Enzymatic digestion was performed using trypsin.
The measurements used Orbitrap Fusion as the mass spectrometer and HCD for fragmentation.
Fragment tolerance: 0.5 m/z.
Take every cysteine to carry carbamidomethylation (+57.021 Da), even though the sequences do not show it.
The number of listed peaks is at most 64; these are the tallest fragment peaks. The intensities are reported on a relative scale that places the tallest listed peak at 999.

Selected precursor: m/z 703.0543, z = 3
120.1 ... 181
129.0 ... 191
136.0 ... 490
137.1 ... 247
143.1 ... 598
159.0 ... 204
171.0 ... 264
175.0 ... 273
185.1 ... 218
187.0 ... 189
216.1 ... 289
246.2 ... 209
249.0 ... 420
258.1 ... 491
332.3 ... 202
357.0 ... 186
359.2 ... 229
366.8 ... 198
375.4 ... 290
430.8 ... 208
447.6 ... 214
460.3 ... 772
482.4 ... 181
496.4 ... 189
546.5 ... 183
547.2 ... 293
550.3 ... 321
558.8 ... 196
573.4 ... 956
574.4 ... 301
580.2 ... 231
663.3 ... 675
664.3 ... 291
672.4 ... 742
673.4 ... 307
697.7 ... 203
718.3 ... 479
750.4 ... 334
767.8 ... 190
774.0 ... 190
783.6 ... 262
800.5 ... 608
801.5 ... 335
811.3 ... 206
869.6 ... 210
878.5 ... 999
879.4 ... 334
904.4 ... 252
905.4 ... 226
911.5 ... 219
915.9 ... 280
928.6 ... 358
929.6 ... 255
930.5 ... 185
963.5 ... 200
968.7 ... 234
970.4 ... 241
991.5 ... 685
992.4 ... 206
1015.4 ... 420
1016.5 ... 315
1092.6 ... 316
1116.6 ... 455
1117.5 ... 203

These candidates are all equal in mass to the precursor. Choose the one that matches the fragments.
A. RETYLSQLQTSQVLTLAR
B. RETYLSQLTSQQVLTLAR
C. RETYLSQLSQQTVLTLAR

B - RETYLSQLTSQQVLTLAR.

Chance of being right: 99%
What each peak is: a1 = 129.0, imm. Y = 136.0, y1 = 175.0, y2 = 246.2, a2 = 258.1, b5(2+) = 332.3, y3 or a3 = 359.2, y4 = 460.3, b8(2+) = 496.4, b9(2+) = 547.2, b4 = 550.3, y10(2+) = 558.8, y5 = 573.4, y5 iso1 = 574.4, b5 = 663.3, b5 iso1 = 664.3, y6 = 672.4, y6 iso1 = 673.4, b12(2+) = 718.3, b6 = 750.4, b13(2+) = 767.8, y7 = 800.5, y7 iso1 = 801.5, b7 = 878.5, b7 iso1 = 879.4, y16(2+) = 911.5, y8 = 928.6, y8 iso1 = 929.6, b8 = 991.5, b8 iso1 = 992.4, b9 = 1092.6, y10 = 1116.6, y10 iso1 = 1117.5